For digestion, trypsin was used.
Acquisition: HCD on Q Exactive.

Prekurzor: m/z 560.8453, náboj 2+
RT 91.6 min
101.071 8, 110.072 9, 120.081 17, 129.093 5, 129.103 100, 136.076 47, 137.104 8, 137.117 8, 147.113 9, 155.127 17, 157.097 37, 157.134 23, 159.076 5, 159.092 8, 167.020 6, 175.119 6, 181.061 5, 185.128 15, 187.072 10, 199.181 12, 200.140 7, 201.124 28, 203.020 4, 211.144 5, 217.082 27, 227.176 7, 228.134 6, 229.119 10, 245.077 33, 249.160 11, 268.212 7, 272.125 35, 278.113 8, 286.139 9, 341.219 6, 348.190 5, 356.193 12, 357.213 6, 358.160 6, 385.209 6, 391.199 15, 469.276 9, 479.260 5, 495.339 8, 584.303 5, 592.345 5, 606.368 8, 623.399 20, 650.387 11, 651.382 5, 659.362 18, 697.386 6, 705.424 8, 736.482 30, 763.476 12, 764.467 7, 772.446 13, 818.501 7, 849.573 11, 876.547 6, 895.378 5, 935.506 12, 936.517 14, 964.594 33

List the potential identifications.
GVDLLQNLIK(+8.01) - almost certain, 99%

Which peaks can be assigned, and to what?
101.071 → immonium Q
129.103 → a2
137.117 → y1-H2O
155.127 → y1
157.097 → b2
268.212 → y2
272.125 → b3
341.219 → int(NLI)
356.193 → int(LQN)
357.213 → a4
385.209 → b4
469.276 → int(LLQN)
495.339 → y4
606.368 → y5-NH3
623.399 → y5
736.482 → y6
849.573 → y7
964.594 → y8

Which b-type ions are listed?
b2, b3 and b4.